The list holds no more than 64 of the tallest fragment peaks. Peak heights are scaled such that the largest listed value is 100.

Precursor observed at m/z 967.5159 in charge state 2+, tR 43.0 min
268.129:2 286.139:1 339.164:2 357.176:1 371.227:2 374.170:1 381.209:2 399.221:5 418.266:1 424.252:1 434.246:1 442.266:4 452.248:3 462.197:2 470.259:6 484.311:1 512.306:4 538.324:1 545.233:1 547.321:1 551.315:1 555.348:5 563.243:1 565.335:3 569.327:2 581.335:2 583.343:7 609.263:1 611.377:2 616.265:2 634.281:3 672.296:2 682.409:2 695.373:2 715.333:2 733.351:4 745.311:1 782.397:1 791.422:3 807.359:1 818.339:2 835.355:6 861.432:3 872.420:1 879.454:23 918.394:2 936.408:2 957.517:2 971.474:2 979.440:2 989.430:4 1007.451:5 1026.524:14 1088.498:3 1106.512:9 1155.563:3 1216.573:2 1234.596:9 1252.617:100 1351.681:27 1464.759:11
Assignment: APSTLIVPEFPSNYTAVK
Probability correct: 0.99
Formula: C90H140N20O27
Error: -1.3 ppm
Explained intensity: 78%
Bonds covered: 11 of 17
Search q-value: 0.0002
Neutral mass: 1933.017 Da
Order not shown by the fragments: A1-T4, T15-K18
Assignments: y11 (1252.617), y12 (1351.681), y8 (879.454), y9 (1026.524), y13 (1464.759), y11-H2O (1234.596), b6 (583.343), b5 (470.259), a6 (555.348), int PSTL (399.221), int PSTLI (512.306), a5 (442.266), b5-H2O (452.248), y10 (1155.563), int PSNYTA (634.281), y8-H2O (861.432), b6-H2O (565.335), y6 (695.373), int PSTLIV (611.377), b7 (682.409), b4-H2O (339.164), int PST-H2O (268.129), int PEFPSN (672.296), int PSNY (462.197), y5 (581.335), int PST (286.139), b4 (357.176), int PEF (374.170), int PSNYT (563.243), y7 (782.397), y4 (418.266)

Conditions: The sample was taken from Polytomella sp. SAG 198.80. Sample conditions: strain: SAG 198.80; material: cells; medium: HBP medium with butyrate (1 gC/L); time: exponential growth phase. The proteins were cleaved with trypsin. Data were collected on Q Exactive HF.